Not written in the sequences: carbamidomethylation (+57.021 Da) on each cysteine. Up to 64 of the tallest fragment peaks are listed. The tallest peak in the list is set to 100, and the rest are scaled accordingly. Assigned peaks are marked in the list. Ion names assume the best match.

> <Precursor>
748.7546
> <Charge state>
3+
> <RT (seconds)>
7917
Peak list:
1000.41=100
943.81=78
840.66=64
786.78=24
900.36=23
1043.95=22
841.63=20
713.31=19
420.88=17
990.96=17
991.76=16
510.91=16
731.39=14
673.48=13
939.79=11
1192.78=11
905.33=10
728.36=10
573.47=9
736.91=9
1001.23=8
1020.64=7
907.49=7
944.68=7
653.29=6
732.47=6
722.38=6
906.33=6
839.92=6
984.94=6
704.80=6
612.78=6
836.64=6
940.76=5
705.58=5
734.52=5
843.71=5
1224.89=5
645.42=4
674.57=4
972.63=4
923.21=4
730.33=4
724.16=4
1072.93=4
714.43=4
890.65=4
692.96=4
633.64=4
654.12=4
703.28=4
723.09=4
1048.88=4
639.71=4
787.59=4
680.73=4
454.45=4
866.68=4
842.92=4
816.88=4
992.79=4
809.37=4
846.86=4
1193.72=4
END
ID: unknown
Precursor neutral mass: 2243.242 Da

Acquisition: The sample derives from Staphylococcus aureus subsp. aureus str. Newman. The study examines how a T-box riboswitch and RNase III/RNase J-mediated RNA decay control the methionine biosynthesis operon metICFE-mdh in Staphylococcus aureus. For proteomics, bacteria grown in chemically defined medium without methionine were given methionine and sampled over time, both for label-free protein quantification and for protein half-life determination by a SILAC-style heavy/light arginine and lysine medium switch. Digestion protease: trypsin. Peptides were fragmented with CID. Fragment masses are of low resolution, good to about 0.5 m/z.